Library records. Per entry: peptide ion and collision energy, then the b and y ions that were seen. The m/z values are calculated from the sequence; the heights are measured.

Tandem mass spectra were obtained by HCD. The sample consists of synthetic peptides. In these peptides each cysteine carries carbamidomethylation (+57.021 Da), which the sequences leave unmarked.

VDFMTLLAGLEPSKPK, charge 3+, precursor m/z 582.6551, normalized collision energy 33
556.345 ... 100 "y5"
926.531 ... 90 "y9"
855.493 ... 79 "y8"
215.103 ... 57 "b2"
1039.615 ... 37 "y10"
244.166 ... 37 "y2"
766.431 ... 32 "y14^2+"
685.388 ... 28 "y6"
627.377 ... 28 "y12^2+"
278.676 ... 24 "y5^2+"
823.945 ... 22 "y15^2+"
692.897 ... 21 "y13^2+"
798.472 ... 18 "y7"
520.311 ... 15 "y10^2+"
1253.746 ... 10 "y12"
1152.699 ... 10 "y11"
707.343 ... 9 "b6"
428.250 ... 8 "y8^2+"
463.769 ... 7 "y9^2+"
372.261 ... 6 "y3"
147.113 ... 5 "y1"

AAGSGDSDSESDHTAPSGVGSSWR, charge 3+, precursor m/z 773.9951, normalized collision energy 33
932.458 ... 100 "y9"
143.081 ... 53 "b2"
1003.496 ... 30 "y10"
592.284 ... 28 "y5"
931.401 ... 28 "y18^2+"
1089.452 ... 24 "y22^2+"
1017.425 ... 24 "y20^2+"
466.733 ... 22 "y9^2+"
200.103 ... 22 "b3"
830.372 ... 20 "y16^2+"
1104.543 ... 19 "y11"
835.406 ... 14 "y8"
887.885 ... 13 "y17^2+"
988.914 ... 12 "y19^2+"
748.374 ... 11 "y7"
287.135 ... 9 "b4"
175.119 ... 9 "y1"
1060.941 ... 8 "y21^2+"
621.305 ... 8 "y12^2+"
722.334 ... 7 "y14^2+"
1241.602 ... 7 "y12"
535.262 ... 5 "y4"
786.856 ... 4 "y15^2+"
448.230 ... 4 "y3"
691.352 ... 4 "y6"
980.394 ... 4 "b22^2+"
1443.661 ... 3 "y14"
459.183 ... 3 "b6"
361.198 ... 3 "y2"
344.156 ... 2 "b5"
1356.629 ... 2 "y13"
1124.970 ... 2 "y23^2+"
659.245 ... 2 "b14^2+"
502.251 ... 2 "y10^2+"
678.818 ... 1 "y13^2+"

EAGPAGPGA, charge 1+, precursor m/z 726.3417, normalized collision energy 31
244.129 ... 100 "y3"
301.151 ... 80 "y4"
469.241 ... 57 "y6"
526.262 ... 50 "y7"
483.220 ... 45 "b6"
426.198 ... 14 "b5"
355.161 ... 11 "b4"
258.108 ... 10 "b3"
637.294 ... 5 "b8"

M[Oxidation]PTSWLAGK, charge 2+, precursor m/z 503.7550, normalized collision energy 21
245.095 ... 100 "b2"
762.414 ... 95 "y7"
275.171 ... 79 "y3"
204.134 ... 71 "y2"
859.467 ... 56 "y8"
661.367 ... 54 "y6"
388.255 ... 31 "y4"
574.335 ... 19 "y5"
430.237 ... 18 "y8^2+"
803.376 ... 14 "b7"
732.339 ... 13 "b6"
346.143 ... 12 "b3"
147.113 ... 7 "y1"
433.175 ... 4 "b4"

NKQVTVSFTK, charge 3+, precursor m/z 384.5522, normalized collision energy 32
482.261 ... 100 "y4"
147.113 ... 99 "y1"
248.160 ... 98 "y2"
371.204 ... 53 "b3"
581.329 ... 47 "y5"
243.145 ... 40 "b2"
395.229 ... 36 "y3"
470.272 ... 28 "b4"
682.377 ... 15 "y6"
571.320 ... 13 "b5"
286.164 ... 10 "b5^2+"

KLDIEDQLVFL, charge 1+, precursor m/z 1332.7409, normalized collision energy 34
955.509 ... 100 "b8"
714.367 ... 96 "b6"
1054.578 ... 91 "b9"
842.425 ... 57 "b7"
599.340 ... 44 "b5"
1201.646 ... 29 "b10"
470.297 ... 27 "b4"
357.213 ... 24 "b3"
242.186 ... 4 "b2"
279.170 ... 3 "y2"

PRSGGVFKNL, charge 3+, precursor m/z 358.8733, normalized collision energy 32
455.236 ... 100 "b5"
554.305 ... 25 "b6"
374.240 ... 14 "y3"
701.373 ... 13 "b7"
521.308 ... 11 "y4"
132.102 ... 11 "y1"
254.161 ... 9 "b2"
246.145 ... 7 "y2"
472.259 ... 5 "b9^2+"
398.215 ... 4 "b4"
261.158 ... 4 "y4^2+"
829.468 ... 4 "b8"
228.122 ... 3 "b5^2+"
199.611 ... 2 "b4^2+"

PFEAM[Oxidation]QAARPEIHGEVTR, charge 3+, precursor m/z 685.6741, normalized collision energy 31
905.947 ... 100 "y16^2+"
979.481 ... 64 "y17^2+"
245.128 ... 54 "b2"
841.426 ... 49 "y15^2+"
732.389 ... 30 "y13^2+"
374.171 ... 30 "b3"
805.907 ... 29 "y14^2+"
668.360 ... 27 "y12^2+"
561.299 ... 16 "y5"
175.119 ... 15 "y1"
1037.537 ... 12 "y9"
632.841 ... 11 "y11^2+"
445.208 ... 10 "b4"
698.358 ... 10 "y6"
679.332 ... 7 "b12^2+"
349.683 ... 6 "y6^2+"
509.742 ... 6 "b9^2+"
592.244 ... 4 "b5"

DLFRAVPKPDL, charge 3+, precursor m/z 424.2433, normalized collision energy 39
344.182 ... 100 "y3"
532.288 ... 36 "b4"
603.325 ... 18 "b5"
247.129 ... 12 "y2"
472.277 ... 12 "y4"
569.329 ... 12 "y5"
229.118 ... 10 "b2"
266.648 ... 6 "b4^2+"
132.102 ... 6 "y1"
521.806 ... 6 "y9^2+"
285.168 ... 5 "y5^2+"
302.166 ... 1 "b5^2+"
702.393 ... 1 "b6"
927.541 ... 1 "b8"
400.227 ... 1 "b7^2+"
668.398 ... 1 "y6"
448.272 ... 1 "y8^2+"

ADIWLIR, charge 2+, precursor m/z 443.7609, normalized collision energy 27
587.366 ... 100 "y4"
401.287 ... 46 "y3"
700.450 ... 25 "y5"
288.203 ... 12 "y2"
187.071 ... 11 "b2"
175.119 ... 9 "y1"
815.477 ... 9 "y6"
350.729 ... 8 "y5^2+"
486.235 ... 4 "b4"
294.187 ... 2 "y4^2+"
599.319 ... 1 "b5"
712.403 ... 1 "b6"

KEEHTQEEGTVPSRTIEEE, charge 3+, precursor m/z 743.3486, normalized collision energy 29
960.463 ... 100 "y8"
585.257 ... 28 "b10^2+"
480.735 ... 25 "y8^2+"
148.060 ... 13 "y1"
506.223 ... 11 "b8^2+"
976.471 ... 10 "b17^2+"
534.733 ... 10 "b9^2+"
634.791 ... 9 "b11^2+"
1169.507 ... 6 "b10"
524.246 ... 6 "b4"
1040.993 ... 6 "b18^2+"
441.701 ... 6 "b7^2+"
1059.532 ... 5 "y9"
1268.575 ... 5 "b11"
863.411 ... 4 "y7"
1217.601 ... 4 "y11"
882.395 ... 4 "b7"
1011.438 ... 4 "b8"
753.353 ... 4 "b6"
911.950 ... 4 "b16^2+"
625.294 ... 3 "b5"
277.103 ... 3 "y2"
1068.459 ... 3 "b9"
855.408 ... 2 "b15^2+"
1160.579 ... 2 "y10"
377.180 ... 2 "b6^2+"
530.269 ... 1 "y9^2+"
406.146 ... 1 "y3"

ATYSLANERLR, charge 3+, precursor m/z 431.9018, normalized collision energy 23
561.307 ... 100 "y9^2+"
479.775 ... 36 "y8^2+"
611.831 ... 14 "y10^2+"
173.092 ... 9 "b2"
436.259 ... 8 "y7^2+"
379.717 ... 4 "y6^2+"
175.119 ... 1 "y1"
344.198 ... 1 "y5^2+"
444.304 ... 1 "y3"
423.187 ... 1 "b4"
288.203 ... 1 "y2"
336.155 ... 1 "b3"
222.656 ... 1 "y3^2+"
758.427 ... 1 "y6"

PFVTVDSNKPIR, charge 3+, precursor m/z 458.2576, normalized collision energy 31
564.822 ... 100 "y10^2+"
515.288 ... 97 "y9^2+"
385.256 ... 85 "y3"
245.128 ... 62 "b2"
638.356 ... 58 "y11^2+"
829.453 ... 44 "y7"
464.764 ... 30 "y8^2+"
1029.569 ... 29 "y9"
357.716 ... 25 "y6^2+"
928.521 ... 21 "y8"
714.426 ... 20 "y6"
415.230 ... 19 "y7^2+"
175.119 ... 17 "y1"
513.351 ... 16 "y4"
344.197 ... 15 "b3"
627.394 ... 10 "y5"
445.245 ... 9 "b4"
659.340 ... 8 "b6"
288.203 ... 5 "y2"
314.200 ... 4 "y5^2+"
193.132 ... 4 "y3^2+"
544.313 ... 2 "b5"
257.179 ... 2 "y4^2+"
746.372 ... 1 "b7"

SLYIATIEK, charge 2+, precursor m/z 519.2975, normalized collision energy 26
837.472 ... 100 "y7"
561.324 ... 41 "y5"
674.408 ... 39 "y6"
201.123 ... 30 "b2"
364.187 ... 16 "b3"
419.239 ... 12 "y7^2+"
490.287 ... 8 "y4"
276.155 ... 3 "y2"
389.239 ... 3 "y3"
477.271 ... 2 "b4"
147.113 ... 1 "y1"
475.781 ... 1 "y8^2+"
548.308 ... 1 "b5"